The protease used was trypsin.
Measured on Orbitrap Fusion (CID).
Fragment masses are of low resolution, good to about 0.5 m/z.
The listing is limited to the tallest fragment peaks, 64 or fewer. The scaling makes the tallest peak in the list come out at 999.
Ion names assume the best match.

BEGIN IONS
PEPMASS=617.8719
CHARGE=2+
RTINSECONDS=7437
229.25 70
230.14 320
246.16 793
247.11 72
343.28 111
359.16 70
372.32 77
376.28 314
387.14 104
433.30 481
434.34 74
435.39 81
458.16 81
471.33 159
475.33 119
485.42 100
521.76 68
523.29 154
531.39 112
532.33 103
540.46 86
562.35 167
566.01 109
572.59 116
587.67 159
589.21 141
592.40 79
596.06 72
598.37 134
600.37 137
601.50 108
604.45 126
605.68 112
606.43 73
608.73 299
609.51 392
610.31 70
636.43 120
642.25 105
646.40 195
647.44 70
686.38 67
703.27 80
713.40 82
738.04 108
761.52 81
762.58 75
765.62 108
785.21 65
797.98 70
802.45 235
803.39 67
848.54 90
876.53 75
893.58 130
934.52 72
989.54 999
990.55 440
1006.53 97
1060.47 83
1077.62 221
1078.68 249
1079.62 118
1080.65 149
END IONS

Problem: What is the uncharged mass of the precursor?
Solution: From (m/z − 1.00728) × 2 we get 1233.729 Da.

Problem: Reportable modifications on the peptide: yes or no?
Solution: Yes. To be listed: a TMT 6/10/11-plex tag on the N-terminus.

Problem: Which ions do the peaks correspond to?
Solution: y2 (246.16) | y8 (934.52) | b2 (372.32) | b3 (485.42) | b4 (598.37) | b5 (761.52) | b7 (989.54) | b8 (1060.47) | parent-H2O²⁺ (608.73) | b7 iso1 (990.55)

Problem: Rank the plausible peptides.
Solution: (+229.16)-AALLYLDAR, probability 98%

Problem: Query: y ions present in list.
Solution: y2 and y8.

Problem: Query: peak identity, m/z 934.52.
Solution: Peak m/z 934.52 -> y8: the last 8 residues (ALLYLDAR), charge 1+.

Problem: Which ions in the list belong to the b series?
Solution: b2, b3, b4, b5, b7 and b8.